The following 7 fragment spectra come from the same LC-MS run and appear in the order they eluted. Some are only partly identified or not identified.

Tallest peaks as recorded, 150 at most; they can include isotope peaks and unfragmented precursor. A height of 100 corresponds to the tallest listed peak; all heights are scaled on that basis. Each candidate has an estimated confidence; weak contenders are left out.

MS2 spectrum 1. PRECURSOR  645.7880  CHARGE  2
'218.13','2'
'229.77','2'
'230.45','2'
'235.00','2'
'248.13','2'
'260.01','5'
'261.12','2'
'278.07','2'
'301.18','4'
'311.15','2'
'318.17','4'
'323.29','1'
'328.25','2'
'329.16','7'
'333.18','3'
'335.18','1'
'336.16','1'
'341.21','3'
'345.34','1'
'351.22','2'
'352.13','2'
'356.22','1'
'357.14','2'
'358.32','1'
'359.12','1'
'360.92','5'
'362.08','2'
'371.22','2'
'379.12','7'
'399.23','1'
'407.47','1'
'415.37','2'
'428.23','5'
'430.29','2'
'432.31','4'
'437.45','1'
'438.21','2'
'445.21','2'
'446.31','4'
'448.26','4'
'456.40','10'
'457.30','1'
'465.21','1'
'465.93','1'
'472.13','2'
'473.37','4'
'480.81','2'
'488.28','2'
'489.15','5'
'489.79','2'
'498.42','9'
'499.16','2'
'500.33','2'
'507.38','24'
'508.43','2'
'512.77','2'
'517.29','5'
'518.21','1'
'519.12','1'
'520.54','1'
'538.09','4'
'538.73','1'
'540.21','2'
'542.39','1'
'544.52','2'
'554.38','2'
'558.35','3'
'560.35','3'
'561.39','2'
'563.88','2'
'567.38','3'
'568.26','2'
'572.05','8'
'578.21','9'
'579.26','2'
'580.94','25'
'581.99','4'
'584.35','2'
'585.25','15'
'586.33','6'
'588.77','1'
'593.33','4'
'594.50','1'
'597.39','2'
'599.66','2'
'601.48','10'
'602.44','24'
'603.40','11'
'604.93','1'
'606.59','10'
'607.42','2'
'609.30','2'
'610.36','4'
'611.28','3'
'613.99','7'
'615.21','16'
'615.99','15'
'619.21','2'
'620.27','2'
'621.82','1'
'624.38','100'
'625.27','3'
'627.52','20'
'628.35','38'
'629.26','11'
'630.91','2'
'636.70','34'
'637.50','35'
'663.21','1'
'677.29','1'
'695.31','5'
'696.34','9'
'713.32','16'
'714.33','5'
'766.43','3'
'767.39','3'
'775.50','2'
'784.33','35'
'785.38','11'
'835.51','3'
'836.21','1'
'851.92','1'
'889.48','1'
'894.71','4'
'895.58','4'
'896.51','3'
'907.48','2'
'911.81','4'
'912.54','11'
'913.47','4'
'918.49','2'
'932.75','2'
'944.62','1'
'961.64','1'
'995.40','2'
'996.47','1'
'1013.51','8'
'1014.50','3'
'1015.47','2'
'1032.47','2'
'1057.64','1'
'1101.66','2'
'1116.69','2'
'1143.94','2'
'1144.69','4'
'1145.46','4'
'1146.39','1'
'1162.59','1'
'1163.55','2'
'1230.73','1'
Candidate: [Carbamyl]-SFTQAQEDGHK (90%)
Peaks accounted for: 341.21 (y3 +GHK) | 456.40 (y4 +D) | 585.25 (y5 +E) | 713.32 (y6 +Q) | 784.33 (y7 +A) | 912.54 (y8 +Q) | 1013.51 (y9 +T) | 580.94 (y10++ +F) | 379.12 (b3 +[Carbamyl]-SFT) | 578.21 (b5 +QA) | 835.51 (b7 +QE) | 567.38 (y5-H2O) | 695.31 (y6-H2O) | 696.34 (y6-NH3) | 766.43 (y7-H2O) | 498.42 (y9-H2O++) | 260.01 (b2-H2O) | 489.15 (b4-H2O) | 560.35 (b5-H2O) | 507.38 (b4 or y9++) | 636.70 (p-H2O++) | 457.30 (y4 isotope) | 561.39 (b5-H2O isotope) | 579.26 (b5 isotope) | 586.33 (y5 isotope) | 714.33 (y6 isotope) | 785.38 (y7 isotope) | 913.47 (y8 isotope) | 1014.50 (y9 isotope)

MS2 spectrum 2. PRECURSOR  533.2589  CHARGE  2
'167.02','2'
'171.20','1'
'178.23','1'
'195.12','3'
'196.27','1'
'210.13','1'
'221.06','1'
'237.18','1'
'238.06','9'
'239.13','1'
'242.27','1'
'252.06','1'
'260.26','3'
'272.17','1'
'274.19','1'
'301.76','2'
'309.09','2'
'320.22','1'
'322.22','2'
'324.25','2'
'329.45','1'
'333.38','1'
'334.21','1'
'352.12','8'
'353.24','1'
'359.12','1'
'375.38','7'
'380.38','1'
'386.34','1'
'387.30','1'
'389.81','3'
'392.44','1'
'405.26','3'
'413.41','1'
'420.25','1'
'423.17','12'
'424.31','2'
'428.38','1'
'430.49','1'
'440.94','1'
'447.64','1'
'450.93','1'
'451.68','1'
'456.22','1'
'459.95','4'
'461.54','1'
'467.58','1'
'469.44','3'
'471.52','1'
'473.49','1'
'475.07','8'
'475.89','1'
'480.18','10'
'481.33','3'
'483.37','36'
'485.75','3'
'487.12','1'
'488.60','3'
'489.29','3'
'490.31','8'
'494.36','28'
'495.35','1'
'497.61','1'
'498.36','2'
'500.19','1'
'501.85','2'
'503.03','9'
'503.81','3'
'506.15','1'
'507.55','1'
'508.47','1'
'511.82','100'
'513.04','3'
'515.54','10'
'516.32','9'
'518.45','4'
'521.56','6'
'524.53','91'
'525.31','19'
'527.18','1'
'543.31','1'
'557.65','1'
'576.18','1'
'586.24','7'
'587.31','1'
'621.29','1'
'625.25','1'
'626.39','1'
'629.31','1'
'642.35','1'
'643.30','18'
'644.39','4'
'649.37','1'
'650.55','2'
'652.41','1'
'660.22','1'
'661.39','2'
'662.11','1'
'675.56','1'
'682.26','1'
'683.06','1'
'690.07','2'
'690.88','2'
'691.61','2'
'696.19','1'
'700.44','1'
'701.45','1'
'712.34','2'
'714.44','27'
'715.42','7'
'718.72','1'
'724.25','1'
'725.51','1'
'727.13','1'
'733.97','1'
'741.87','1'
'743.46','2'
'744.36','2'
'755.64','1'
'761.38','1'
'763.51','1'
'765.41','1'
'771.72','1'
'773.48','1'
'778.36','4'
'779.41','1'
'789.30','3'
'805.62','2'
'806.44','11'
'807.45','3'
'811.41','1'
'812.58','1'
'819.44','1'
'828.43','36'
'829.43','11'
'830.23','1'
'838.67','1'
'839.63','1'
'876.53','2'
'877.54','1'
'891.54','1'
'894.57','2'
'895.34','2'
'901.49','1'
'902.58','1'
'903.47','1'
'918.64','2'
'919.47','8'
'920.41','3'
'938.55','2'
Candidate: [Carbamyl]-GHNAYGYLK (85%)
Peaks accounted for: 260.26 (y2 +LK) | 480.18 (y4 +GY) | 714.44 (y6 +AY) | 828.43 (y7 +N) | 483.37 (y8++ +H) | 238.06 (b2 +[Carbamyl]-GH) | 352.12 (b3 +N) | 586.24 (b5 +AY) | 806.44 (b7 +GY) | 919.47 (b8 +L) | 789.30 (b7-NH3) | 778.36 (a7) | 423.17 (b4 or y3) | 643.30 (b6 or y5) | 524.53 (p-H2O++) | 353.24 (b3 isotope) | 481.33 (y4 isotope) | 587.31 (b5 isotope) | 715.42 (y6 isotope) | 807.45 (b7 isotope) | 829.43 (y7 isotope) | 920.41 (b8 isotope)

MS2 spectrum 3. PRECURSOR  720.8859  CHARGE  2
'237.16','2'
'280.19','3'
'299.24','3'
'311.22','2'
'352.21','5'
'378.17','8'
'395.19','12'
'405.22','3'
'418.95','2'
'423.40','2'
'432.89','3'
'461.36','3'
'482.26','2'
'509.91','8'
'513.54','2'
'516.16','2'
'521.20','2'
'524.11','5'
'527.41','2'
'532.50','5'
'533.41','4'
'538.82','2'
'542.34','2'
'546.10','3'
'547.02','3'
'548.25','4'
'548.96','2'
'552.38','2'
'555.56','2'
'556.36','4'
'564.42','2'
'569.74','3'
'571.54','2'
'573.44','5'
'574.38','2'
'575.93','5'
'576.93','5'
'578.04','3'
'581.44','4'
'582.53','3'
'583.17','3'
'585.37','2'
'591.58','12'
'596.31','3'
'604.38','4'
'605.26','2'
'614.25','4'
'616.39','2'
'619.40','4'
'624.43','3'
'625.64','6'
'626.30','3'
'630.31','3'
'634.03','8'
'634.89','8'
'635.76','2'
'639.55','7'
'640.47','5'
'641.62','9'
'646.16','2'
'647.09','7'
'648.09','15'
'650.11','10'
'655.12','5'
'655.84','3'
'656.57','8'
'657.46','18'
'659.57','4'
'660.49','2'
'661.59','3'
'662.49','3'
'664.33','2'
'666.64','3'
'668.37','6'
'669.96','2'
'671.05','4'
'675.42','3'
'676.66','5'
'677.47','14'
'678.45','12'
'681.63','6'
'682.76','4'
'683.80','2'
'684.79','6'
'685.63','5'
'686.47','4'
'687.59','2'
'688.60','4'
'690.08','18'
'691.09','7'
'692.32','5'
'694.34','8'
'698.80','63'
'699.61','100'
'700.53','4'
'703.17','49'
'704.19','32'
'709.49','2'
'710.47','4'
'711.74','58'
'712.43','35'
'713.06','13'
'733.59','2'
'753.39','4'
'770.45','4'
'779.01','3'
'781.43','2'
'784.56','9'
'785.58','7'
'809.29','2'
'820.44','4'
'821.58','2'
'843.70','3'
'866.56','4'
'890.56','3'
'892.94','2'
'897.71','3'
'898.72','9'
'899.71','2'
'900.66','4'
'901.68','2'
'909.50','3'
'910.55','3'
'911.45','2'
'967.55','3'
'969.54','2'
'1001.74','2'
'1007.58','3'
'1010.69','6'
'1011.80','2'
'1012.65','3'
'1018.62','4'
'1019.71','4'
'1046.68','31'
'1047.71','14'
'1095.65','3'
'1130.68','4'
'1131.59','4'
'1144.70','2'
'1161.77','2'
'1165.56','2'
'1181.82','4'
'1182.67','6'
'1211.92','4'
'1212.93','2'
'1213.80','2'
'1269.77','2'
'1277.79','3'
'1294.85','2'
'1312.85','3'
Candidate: [Carbamyl]-VHDPERIQYLK (85%)
Peaks accounted for: 423.40 (y3 +YLK) | 664.33 (y5 +IQ) | 820.44 (y6 +R) | 1046.68 (y8 +PE) | 650.11 (y10++ +HD) | 280.19 (b2 +[Carbamyl]-VH) | 395.19 (b3 +D) | 890.56 (b7) | 1018.62 (b8 +Q) | 591.58 (b9++ +Y) | 648.09 (b10++ +L) | 378.17 (b3-NH3) | 711.74 (p-H2O++) | 821.58 (y6 isotope) | 1019.71 (b8 isotope) | 1047.71 (y8 isotope)

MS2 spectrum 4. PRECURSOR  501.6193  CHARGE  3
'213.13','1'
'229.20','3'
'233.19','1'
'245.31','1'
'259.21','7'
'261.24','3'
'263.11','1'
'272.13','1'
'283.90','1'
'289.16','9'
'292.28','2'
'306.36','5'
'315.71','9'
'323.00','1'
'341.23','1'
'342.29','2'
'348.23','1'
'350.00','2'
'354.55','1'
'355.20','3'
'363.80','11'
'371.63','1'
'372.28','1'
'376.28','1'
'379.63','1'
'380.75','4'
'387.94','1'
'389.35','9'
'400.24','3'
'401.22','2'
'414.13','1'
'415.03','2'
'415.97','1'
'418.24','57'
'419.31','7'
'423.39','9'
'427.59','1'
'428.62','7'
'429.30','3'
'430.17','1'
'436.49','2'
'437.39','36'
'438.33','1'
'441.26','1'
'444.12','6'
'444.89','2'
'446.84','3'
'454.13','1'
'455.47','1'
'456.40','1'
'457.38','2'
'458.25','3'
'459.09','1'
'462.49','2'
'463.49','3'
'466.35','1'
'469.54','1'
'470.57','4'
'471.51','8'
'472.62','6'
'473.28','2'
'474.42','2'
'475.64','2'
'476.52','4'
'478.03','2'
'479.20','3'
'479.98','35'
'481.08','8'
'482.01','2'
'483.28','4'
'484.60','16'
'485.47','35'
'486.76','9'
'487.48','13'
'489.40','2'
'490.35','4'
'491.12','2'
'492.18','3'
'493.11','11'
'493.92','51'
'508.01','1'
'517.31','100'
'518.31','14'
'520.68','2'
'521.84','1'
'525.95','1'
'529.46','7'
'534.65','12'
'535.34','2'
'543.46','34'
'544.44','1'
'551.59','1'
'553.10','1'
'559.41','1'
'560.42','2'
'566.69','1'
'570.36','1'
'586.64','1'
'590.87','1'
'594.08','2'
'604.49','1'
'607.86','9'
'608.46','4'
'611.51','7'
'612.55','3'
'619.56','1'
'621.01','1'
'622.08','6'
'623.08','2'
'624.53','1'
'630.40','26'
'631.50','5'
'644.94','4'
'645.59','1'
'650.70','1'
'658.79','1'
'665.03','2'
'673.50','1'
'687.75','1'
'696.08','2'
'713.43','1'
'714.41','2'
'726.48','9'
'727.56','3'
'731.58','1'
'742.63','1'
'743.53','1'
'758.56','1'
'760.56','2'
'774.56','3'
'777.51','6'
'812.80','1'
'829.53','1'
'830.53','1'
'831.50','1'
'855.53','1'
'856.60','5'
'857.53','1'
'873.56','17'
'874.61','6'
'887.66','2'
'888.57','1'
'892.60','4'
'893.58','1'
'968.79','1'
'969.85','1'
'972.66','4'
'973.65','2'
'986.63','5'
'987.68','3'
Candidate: [Carbamyl]-VRKAIDFLVENR (50%) / VRK[Carbamyl]AIDFLVENR (30%)
Positional isomers that this scan does not fully resolve.
Peaks accounted for for the leading candidate: 289.16 (y2 +NR) | 418.24 (y3 +E) | 517.31 (y4 +V) | 630.40 (y5 +L) | 315.71 (y5++) | 777.51 (y6 +F) | 389.35 (y6++) | 446.84 (y7++ +D) | 611.51 (b5) | 726.48 (b6 +D) | 363.80 (b6++) | 873.56 (b7 +F) | 437.39 (b7++) | 986.63 (b8 +L) | 493.92 (b8++) | 543.46 (b9++ +V) | 607.86 (b10++ +E) | 665.03 (b11++ +N) | 400.24 (y3-H2O) | 534.65 (b9-H2O++) | 419.31 (y3 isotope) | 518.31 (y4 isotope) | 612.55 (b5 isotope) | 631.50 (y5 isotope) | 727.56 (b6 isotope) | 874.61 (b7 isotope) | 987.68 (b8 isotope)

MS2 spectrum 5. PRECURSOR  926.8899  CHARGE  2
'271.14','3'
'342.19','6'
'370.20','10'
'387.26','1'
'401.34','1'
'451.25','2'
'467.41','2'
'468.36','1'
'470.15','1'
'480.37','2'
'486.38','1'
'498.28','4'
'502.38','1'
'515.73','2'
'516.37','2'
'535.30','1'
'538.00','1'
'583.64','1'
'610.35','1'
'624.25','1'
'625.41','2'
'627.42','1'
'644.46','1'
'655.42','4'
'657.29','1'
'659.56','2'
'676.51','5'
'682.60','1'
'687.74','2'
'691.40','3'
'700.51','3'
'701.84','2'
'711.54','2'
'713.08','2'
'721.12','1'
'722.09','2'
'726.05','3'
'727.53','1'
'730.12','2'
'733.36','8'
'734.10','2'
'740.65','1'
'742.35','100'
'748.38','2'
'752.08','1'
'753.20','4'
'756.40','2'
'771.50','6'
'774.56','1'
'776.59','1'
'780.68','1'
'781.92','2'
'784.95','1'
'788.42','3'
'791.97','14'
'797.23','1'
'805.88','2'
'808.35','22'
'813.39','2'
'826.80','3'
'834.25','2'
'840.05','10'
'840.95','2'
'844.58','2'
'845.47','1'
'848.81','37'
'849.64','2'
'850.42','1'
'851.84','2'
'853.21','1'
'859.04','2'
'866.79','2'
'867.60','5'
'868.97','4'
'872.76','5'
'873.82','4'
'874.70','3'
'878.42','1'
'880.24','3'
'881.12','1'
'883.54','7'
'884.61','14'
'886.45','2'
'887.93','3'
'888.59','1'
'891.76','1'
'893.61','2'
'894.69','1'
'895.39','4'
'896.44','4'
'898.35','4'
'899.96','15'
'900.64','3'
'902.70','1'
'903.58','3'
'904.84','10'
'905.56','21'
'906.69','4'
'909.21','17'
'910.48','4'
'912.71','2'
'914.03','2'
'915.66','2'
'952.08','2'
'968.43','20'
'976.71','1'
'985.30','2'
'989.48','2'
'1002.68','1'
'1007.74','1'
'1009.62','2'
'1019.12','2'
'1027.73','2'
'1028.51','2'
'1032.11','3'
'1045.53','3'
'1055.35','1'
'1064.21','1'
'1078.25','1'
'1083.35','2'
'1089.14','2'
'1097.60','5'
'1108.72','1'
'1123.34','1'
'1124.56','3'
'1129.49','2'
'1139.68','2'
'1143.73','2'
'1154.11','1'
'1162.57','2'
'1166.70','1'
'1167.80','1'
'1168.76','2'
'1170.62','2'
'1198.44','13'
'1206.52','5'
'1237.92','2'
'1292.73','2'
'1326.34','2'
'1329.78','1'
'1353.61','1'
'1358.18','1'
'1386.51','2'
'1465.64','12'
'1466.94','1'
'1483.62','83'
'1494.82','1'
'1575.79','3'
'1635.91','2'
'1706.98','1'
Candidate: [Carbamyl]-LNVPGMTEC[Carbamidomethyl]PSC[Carbamidomethyl]GEMK (85%)
Peaks accounted for: 808.35 (y7) | 968.43 (y8 +C[Carbamidomethyl]) | 1097.60 (y9 +E) | 1198.44 (y10 +T) | 1483.62 (y13 +PGM) | 742.35 (y13++) | 791.97 (y14++ +V) | 848.81 (y15++ +N) | 271.14 (b2 +[Carbamyl]-LN) | 370.20 (b3 +V) | 655.42 (b6 +PGM) | 756.40 (b7 +T) | 1045.53 (b9 +EC[Carbamidomethyl]) | 1575.79 (b14) | 1465.64 (y13-H2O) | 840.05 (y15-H2O++) | 867.60 (b8-H2O) | 1124.56 (b10-H2O) | 342.19 (a3)

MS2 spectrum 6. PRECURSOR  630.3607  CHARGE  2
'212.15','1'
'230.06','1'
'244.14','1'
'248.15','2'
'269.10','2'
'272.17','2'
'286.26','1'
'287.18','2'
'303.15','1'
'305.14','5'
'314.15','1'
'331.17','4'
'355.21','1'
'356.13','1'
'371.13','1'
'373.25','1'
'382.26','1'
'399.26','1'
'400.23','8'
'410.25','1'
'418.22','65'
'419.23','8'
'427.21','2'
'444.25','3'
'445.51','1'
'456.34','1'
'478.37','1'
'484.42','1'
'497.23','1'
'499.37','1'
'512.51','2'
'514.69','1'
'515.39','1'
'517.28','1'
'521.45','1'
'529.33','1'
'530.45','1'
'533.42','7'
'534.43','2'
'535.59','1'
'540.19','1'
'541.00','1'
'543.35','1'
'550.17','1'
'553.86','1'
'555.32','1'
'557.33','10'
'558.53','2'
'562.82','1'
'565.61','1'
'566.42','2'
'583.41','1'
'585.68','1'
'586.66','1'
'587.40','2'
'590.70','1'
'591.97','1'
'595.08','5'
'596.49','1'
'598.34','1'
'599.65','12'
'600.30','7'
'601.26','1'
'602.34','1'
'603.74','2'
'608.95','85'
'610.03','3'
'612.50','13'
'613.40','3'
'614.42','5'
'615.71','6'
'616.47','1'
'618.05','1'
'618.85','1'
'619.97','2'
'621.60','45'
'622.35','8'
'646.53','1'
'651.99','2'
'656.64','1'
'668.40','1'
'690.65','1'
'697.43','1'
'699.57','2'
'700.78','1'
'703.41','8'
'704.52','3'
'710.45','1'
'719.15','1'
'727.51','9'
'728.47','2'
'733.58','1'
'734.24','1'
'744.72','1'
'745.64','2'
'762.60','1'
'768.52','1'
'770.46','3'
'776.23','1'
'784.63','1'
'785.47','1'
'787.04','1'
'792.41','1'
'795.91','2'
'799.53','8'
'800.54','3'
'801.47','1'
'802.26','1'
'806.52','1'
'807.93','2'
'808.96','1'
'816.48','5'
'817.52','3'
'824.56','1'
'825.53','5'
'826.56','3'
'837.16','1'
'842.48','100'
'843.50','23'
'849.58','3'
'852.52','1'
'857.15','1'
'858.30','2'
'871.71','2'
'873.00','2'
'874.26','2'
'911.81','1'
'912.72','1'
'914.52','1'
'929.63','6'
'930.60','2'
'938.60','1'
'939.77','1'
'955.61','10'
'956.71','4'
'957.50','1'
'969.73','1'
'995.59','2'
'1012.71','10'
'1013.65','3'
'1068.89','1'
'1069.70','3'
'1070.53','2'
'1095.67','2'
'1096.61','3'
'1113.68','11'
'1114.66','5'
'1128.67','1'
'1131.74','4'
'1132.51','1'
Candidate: [Carbamyl]-MRILGLDLGTK (85%)
Peaks accounted for: 248.15 (y2 +TK) | 305.14 (y3 +G) | 418.22 (y4 +L) | 533.42 (y5 +D) | 703.41 (y7 +GL) | 816.48 (y8 +L) | 929.63 (y9 +I) | 331.17 (b2 +[Carbamyl]-MR) | 444.25 (b3 +I) | 557.33 (b4 +L) | 614.42 (b5 +G) | 727.51 (b6 +L) | 842.48 (b7 +D) | 955.61 (b8 +L) | 1012.71 (b9 +G) | 1113.68 (b10 +T) | 287.18 (y3-H2O) | 799.53 (y8-NH3) | 427.21 (b3-NH3) | 825.53 (b7-NH3) | 1095.67 (b10-H2O) | 1096.61 (b10-NH3) | 699.57 (a6) | 621.60 (p-H2O++) | 622.35 (p-NH3++) | 419.23 (y4 isotope) | 534.43 (y5 isotope) | 558.53 (b4 isotope) | 704.52 (y7 isotope) | 728.47 (b6 isotope) | 800.54 (y8-NH3 isotope) | 817.52 (y8 isotope) | 826.56 (b7-NH3 isotope) | 843.50 (b7 isotope) | 930.60 (y9 isotope) | 956.71 (b8 isotope) | 1013.65 (b9 isotope) | 1114.66 (b10 isotope)

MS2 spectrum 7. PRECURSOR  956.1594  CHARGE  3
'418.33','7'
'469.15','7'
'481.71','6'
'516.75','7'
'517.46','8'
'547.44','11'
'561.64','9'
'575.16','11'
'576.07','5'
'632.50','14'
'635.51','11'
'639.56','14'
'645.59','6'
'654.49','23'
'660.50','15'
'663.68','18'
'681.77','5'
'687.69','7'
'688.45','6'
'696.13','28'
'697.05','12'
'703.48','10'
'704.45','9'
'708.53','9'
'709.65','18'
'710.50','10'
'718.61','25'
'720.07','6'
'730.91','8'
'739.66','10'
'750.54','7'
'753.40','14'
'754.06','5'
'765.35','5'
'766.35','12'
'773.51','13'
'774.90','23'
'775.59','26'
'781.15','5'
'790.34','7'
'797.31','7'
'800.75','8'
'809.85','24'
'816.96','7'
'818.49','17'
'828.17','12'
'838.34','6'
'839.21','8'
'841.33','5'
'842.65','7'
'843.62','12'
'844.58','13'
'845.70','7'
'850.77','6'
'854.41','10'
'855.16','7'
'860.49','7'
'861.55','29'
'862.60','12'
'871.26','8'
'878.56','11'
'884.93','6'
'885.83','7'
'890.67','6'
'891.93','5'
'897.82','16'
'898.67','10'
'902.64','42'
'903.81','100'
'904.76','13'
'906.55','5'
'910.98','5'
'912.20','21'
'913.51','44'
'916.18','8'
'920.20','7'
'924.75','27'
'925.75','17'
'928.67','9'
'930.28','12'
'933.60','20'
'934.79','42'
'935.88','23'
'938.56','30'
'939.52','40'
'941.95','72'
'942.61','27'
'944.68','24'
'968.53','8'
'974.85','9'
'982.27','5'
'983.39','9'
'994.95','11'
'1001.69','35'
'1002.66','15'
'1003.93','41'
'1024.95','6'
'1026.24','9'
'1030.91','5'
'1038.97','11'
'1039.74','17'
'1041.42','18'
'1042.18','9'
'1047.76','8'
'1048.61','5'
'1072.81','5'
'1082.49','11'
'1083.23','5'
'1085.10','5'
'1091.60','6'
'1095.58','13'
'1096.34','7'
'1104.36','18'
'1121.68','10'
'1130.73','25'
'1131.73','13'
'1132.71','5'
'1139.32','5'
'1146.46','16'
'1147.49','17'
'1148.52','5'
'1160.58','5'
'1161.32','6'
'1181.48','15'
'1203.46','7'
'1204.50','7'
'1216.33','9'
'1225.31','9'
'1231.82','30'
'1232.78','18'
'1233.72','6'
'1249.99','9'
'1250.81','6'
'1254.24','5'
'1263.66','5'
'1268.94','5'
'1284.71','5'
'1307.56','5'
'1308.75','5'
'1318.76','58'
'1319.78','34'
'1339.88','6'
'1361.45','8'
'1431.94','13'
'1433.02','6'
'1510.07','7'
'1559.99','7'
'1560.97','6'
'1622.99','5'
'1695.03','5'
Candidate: [Carbamyl]-DPIHRQAPSFDQLSTEVEILETGIK (45%)
Peaks accounted for: 418.33 (y4) | 547.44 (y5 +E) | 660.50 (y6 +L) | 773.51 (y7 +I) | 902.64 (y8 +E) | 1001.69 (y9 +V) | 1130.73 (y10 +E) | 1231.82 (y11 +T) | 1318.76 (y12 +S) | 1431.94 (y13 +L) | 1559.99 (y14 +Q) | 1003.93 (y18++) | 1181.48 (y21++ +RQA) | 1249.99 (y22++ +H) | 903.81 (y24+++ +PI) | 861.55 (b7) | 654.49 (b11++) | 718.61 (b12++ +Q) | 774.90 (b13++ +L) | 818.49 (b14++ +S) | 933.60 (b16++ +TE) | 983.39 (b17++ +V) | 1047.76 (b18++ +E) | 1104.36 (b19++ +I) | 1225.31 (b21++ +LE) | 1216.33 (b21-H2O++) | 862.60 (b7 isotope) | 1002.66 (y9 isotope) | 1131.73 (y10 isotope) | 1232.78 (y11 isotope) | 1319.78 (y12 isotope) | 1433.02 (y13 isotope) | 1560.97 (y14 isotope)

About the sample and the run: Sample from Bacillus subtilis subsp. subtilis str. 168. It compares small protein enrichment on small-pore solid phase material, alternative proteases to trypsin (Lys-C, Arg-C, chymotrypsin) and a proteogenomic search database, and applies the protocol to cells grown under 14 conditions. Sample conditions: strain: 168 trp+; material: cells; extract: Lys-C digest; method: LTQ Orbitrap Elite, CID. The peptides result from digestion with trypsin. How were the ions fragmented? By CID. Low-resolution MS/MS; allow 0.5 m/z on fragment masses.